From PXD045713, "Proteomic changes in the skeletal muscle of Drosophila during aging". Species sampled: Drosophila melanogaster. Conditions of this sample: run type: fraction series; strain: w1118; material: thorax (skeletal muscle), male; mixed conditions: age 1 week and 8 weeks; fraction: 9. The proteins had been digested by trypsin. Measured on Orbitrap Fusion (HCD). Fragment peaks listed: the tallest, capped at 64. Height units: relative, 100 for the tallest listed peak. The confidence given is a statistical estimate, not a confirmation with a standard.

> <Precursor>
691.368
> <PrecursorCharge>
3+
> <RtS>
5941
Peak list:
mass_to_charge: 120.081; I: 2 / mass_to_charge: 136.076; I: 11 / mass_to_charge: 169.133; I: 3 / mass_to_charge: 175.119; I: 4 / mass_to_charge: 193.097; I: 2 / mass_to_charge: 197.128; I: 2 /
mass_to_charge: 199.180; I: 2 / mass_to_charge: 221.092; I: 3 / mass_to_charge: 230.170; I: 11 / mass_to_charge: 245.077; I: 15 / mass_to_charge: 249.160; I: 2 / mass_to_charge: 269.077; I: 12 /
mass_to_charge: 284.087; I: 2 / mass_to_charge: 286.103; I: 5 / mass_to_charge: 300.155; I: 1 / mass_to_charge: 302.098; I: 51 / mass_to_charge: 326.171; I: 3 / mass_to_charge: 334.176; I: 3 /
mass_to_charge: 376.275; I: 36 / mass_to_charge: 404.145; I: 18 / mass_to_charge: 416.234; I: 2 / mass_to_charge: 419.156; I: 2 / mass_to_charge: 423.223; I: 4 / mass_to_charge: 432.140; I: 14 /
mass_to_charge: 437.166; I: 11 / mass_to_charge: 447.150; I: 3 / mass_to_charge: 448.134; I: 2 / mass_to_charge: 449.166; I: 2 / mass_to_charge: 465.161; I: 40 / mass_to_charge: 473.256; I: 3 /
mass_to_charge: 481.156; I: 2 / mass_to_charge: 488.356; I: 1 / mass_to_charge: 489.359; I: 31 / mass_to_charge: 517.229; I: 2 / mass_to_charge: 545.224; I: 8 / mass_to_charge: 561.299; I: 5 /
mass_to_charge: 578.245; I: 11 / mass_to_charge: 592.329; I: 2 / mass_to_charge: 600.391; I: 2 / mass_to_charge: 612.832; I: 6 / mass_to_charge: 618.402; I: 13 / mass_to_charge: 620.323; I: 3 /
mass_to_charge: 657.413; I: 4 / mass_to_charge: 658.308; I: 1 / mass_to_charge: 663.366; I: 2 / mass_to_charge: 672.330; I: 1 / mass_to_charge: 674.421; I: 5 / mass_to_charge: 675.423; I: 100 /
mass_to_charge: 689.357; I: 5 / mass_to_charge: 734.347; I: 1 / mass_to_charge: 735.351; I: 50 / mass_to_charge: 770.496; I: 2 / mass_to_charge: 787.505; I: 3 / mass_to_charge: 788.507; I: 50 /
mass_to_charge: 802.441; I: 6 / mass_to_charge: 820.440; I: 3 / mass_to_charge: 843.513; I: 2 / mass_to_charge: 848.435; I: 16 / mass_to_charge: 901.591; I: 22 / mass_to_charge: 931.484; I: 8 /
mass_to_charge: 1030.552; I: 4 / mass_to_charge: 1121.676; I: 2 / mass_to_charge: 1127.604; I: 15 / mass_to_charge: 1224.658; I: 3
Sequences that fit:
* (tmt)-GEGFDLPPVEIQGSLER (99%)
PTMs: a TMT 6/10/11-plex tag on the N-terminus
Elemental formula: C89[13C]4H147N22[15N]O30
Cleavages seen: 12 of 16
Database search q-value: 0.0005
Taxon: Drosophila melanogaster
Observed mass: 2071.082 Da
Order not shown by the fragments: G1-E2, G13-E16
What each peak is: 735.351 (b5), 848.435 (b6), 1127.604 (y10), 230.170 (whole tag), 931.484 (y8), 802.441 (y7), 612.832 (y11(2+)), 561.299 (y5), 689.357 (y6), 1030.552 (y9), 175.119 (y1), 423.223 (int DLPP), 1224.658 (y11), 326.171 (int DLP), 473.256 (b3), 820.440 (a6), 620.323 (b4), 449.166 (int EGFD), 416.234 (b2), 592.329 (a4), 120.081 (F immonium), 672.330 (y6-NH3)